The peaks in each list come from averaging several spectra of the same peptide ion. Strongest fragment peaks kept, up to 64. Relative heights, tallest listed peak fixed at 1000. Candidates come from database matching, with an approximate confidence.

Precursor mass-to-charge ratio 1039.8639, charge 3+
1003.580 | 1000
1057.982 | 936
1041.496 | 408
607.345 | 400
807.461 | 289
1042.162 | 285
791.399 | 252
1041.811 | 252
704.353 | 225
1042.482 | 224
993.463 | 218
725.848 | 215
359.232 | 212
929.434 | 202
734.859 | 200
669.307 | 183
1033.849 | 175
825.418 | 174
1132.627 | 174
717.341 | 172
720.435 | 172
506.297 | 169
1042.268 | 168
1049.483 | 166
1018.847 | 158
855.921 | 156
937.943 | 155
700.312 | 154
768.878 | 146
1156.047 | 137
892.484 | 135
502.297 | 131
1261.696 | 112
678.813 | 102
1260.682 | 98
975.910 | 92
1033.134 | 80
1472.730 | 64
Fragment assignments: 359.23 -> y3; 506.30 -> y4; 607.35 -> y5; 720.44 -> y6; 807.46 -> y7; 1003.58 -> y9; 502.30 -> y9²⁺; 1132.63 -> y10; 1260.68 -> y11; 704.35 -> y12²⁺; 768.88 -> y13²⁺; 825.42 -> y14²⁺; 700.31 -> b6; 734.86 -> b13²⁺; 791.40 -> b14²⁺; 855.92 -> b15²⁺; 929.43 -> b16²⁺; 993.46 -> b17²⁺; 1057.98 -> b18²⁺; 1156.05 -> b20²⁺; 669.31 -> b12-H2O²⁺; 725.85 -> b13-H2O²⁺; 1049.48 -> b18-NH3²⁺; 1033.85 -> precursor-H2O³⁺; 1261.70 -> y11+i
Possible sequences:
1. QNQTIDKPEEATIIEM[Oxidation]QEPVSLTFALR, probability 90%
Bond coverage: 12 of 26 | Protein: Proliferating cell nuclear antigen (PCNA, Q43266) | Organism: Zea mays | Stretches of unproven order: Q1-D6, K7-I13, P19-V20, A25-R27

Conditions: The origin of the sample is Zea mays. Fragmentation method: CID.